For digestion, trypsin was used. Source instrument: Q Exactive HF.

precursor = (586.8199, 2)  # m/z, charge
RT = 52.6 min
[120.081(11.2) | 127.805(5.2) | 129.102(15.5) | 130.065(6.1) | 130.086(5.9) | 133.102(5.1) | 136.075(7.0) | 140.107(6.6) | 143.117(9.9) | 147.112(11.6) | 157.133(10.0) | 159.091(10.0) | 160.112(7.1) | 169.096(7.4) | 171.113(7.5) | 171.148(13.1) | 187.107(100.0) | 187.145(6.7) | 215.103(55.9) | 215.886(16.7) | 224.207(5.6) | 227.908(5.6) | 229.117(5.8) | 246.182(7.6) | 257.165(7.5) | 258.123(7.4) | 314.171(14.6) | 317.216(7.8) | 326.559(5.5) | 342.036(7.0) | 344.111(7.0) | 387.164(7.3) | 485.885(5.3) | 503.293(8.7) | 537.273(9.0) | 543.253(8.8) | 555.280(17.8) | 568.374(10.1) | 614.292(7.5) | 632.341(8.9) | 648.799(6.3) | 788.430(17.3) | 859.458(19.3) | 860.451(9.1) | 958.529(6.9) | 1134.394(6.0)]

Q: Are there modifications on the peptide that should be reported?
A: No modification to report.

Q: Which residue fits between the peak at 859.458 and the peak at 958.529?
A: Taking the difference yields 99.071, in agreement with valine (V), residue mass 99.068.

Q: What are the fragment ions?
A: y1 +K 147.112, y2 +V 246.182, y3 +A 317.216, y4 +W 503.293, y5 +E 632.341, y7 +GV 788.430, y8 +A 859.458, y9 +V 958.529, b2 +DV 215.103, b3 +V 314.171, y1-H2O 129.102, y1-NH3 130.086, a2 187.107, int VA-CO 143.117, int VA 171.113, int VE 229.117, int WA 258.123, int EWA 387.164, imm. W 159.091

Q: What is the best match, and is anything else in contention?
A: DVVAGVEWAVK, high

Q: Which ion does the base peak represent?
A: m/z: 187.107 | Ion: a2 | Description: the first 2 residues (DV), charge 1+, minus CO